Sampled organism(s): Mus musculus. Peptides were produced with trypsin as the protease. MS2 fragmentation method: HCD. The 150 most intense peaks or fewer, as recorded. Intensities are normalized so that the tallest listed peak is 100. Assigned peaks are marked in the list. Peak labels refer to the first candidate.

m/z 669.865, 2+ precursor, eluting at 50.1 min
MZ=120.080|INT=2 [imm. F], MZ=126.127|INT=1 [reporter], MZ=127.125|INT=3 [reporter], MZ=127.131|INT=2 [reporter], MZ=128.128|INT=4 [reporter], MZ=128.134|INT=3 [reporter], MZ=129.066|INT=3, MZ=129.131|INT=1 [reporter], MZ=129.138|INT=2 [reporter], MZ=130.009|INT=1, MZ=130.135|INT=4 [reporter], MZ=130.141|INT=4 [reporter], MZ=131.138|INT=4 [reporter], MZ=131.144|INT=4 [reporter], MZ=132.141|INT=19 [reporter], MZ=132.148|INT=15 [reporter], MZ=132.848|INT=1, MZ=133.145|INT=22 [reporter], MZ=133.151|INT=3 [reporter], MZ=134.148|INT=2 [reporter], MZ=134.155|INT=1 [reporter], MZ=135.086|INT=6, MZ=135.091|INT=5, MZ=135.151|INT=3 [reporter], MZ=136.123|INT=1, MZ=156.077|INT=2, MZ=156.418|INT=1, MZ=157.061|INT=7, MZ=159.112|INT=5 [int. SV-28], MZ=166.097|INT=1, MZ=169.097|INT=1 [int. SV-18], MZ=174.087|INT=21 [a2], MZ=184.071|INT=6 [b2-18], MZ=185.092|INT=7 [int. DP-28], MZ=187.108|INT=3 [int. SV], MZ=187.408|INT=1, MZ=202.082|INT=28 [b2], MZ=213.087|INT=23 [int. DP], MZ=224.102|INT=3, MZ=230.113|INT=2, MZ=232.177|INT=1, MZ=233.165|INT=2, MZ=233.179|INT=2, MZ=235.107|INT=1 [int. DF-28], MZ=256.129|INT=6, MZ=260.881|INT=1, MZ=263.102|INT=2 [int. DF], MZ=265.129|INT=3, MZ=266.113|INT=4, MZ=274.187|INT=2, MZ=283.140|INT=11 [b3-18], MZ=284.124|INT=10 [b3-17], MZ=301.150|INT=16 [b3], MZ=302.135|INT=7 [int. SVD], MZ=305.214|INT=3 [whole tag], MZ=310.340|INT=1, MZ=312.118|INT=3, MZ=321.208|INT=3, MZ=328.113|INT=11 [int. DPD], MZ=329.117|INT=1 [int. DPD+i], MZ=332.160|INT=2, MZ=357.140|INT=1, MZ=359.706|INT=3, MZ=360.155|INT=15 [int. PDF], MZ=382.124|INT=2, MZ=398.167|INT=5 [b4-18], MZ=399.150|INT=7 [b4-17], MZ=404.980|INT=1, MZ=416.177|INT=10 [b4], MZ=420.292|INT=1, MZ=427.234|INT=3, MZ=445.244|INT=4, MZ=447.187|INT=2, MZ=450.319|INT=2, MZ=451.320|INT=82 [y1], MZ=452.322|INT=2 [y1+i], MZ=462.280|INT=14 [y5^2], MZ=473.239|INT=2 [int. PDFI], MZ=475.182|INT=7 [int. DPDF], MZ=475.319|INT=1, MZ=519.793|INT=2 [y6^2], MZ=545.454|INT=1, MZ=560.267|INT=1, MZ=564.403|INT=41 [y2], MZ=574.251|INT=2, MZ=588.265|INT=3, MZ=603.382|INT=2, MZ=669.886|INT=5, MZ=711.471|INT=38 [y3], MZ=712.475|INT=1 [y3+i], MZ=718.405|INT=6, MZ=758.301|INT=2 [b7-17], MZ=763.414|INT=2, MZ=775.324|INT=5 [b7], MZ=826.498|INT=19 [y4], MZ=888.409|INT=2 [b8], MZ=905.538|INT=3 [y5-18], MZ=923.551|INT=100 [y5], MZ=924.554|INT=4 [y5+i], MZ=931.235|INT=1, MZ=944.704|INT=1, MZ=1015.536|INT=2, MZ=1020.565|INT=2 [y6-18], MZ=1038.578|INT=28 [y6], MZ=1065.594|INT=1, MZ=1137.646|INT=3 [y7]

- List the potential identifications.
  NSVDPDFIK[TMTpro]
Certainty: very high, 99%

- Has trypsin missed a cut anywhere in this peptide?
  None present.